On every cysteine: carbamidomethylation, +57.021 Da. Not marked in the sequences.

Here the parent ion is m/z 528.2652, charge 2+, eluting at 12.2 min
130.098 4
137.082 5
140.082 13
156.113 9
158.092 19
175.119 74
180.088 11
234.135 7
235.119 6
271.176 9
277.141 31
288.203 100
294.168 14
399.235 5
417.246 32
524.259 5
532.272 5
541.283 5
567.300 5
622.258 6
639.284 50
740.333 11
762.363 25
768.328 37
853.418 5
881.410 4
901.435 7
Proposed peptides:
  HRTEDEIR (99%)
Mods: none
Mass error: +0.3 ppm
Explained intensity: 87%
Bonds covered: 5 of 7
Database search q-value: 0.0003
From protein: Complement factor H (CFH, F7E3H8)
Position in protein: 292-299
Organism: Equus caballus
Marked peaks:
158.092: y1-17
175.119: y1
271.176: y2-17
277.141: b2-17
288.203: y2
294.168: b2
399.235: y3-18
417.246: y3
524.259: b4
532.272: y4
622.258: b5-17
639.284: b5
740.333: a6
762.363: y6
768.328: b6
853.418: a7
881.410: b7
901.435: y7-17

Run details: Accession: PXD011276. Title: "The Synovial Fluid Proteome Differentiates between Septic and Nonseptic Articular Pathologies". The analysed material came from Equus caballus. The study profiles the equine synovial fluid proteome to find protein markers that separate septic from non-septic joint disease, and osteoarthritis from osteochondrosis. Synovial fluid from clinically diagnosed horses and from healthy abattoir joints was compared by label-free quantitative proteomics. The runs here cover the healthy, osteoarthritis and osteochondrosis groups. The sample: material: synovial fluid; health: healthy; collection: post mortem, abattoir; extract: ProteoMiner low-abundance protein enrichment, on-bead tryptic digest. The proteins had been digested by trypsin. Acquired on Q Exactive.